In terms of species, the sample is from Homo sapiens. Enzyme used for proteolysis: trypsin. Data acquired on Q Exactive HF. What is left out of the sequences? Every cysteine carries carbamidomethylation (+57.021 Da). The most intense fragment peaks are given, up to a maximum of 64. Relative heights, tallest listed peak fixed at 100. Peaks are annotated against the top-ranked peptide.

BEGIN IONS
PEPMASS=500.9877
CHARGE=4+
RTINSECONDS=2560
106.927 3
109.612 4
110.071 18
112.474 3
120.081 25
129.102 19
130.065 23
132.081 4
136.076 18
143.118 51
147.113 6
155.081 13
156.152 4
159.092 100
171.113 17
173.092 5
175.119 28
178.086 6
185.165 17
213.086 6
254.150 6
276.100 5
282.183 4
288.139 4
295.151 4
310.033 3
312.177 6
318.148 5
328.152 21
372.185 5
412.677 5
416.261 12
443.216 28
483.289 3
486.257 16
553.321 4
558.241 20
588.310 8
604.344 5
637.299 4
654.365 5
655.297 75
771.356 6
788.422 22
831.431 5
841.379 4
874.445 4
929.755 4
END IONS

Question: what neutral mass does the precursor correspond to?
Neutral mass = 4 × (m/z − 1.00728) = 1999.922 Da.

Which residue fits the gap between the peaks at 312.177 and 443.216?
The gap is 131.039, which matches methionine (M), residue mass 131.040.

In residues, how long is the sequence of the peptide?
17 amino acid residues.

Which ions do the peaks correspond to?
175.119: y1 +R
312.177: y2 +H
443.216: y3 +M
558.241: y4 +D
655.297: y5 +P
328.152: y5(2+)
841.379: y6 +W
171.113: b2 +AV
318.148: b3 +M(+15.99)
295.151: y2-NH3
412.677: y6-NH3(2+)
254.150: b3-CH4SO
771.356: b14-NH3(2+)
143.118: a2
155.081: int. PG
213.086: int. PD
276.100: int. M(+15.99)GA
110.071: immonium H
159.092: immonium W

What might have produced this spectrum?
AVM(+15.99)GAM(+15.99)KPGVWWPDMHR (confidence 98%)
Likely interfering peptide: AEAERDVLFPGYTHLQR, 4+, precursor 501.26. Ions: y3 416.261, y4 553.321, y5 654.365, y7 874.445